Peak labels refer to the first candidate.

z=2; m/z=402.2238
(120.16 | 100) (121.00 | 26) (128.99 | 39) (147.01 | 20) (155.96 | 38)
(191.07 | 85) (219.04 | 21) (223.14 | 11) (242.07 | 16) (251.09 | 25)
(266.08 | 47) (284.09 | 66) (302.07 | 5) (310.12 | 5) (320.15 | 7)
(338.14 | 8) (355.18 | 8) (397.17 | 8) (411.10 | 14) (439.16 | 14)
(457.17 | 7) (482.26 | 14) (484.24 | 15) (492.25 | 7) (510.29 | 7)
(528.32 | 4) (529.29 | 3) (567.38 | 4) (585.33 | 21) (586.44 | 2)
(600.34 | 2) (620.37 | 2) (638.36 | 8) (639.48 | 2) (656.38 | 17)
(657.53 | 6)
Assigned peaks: 147.01 = y1 +K | 284.09 = y2 +H | 397.17 = y3 +L | 484.24 = y4 +S | 585.33 = y5 +T | 656.38 = y6 +A | 219.04 = b2 +FA | 320.15 = b3 +T | 128.99 = y1-H2O | 266.08 = y2-H2O | 567.38 = y5-H2O | 638.36 = y6-H2O | 302.07 = b3-H2O | 191.07 = a2 | 492.25 = a5 | 586.44 = y5 13C | 639.48 = y6-H2O 13C | 657.53 = y6 13C
Candidate: FATSLHK (confidence 99%)
PTMs: none
Chemical formula: C37H58N10O10
Intensity explained: 55%
Bond coverage: 6 of 6
From protein: Annexin (anxa5b, Q803A1)
Organism: Danio rerio
Observed mass: 802.433 Da
Residues the ladder does not order: none

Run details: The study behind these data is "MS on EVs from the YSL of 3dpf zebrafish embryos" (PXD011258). The biological material was derived from Danio rerio. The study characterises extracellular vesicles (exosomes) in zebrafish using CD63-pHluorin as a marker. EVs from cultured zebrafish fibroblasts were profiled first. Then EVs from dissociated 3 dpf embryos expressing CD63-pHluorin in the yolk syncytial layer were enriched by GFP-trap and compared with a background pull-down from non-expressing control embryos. Digestion of the proteins employed trypsin. Instrument used: LTQ Orbitrap. Fragmentation used: HCD. The fragment scans are low resolution (about ±0.5 m/z).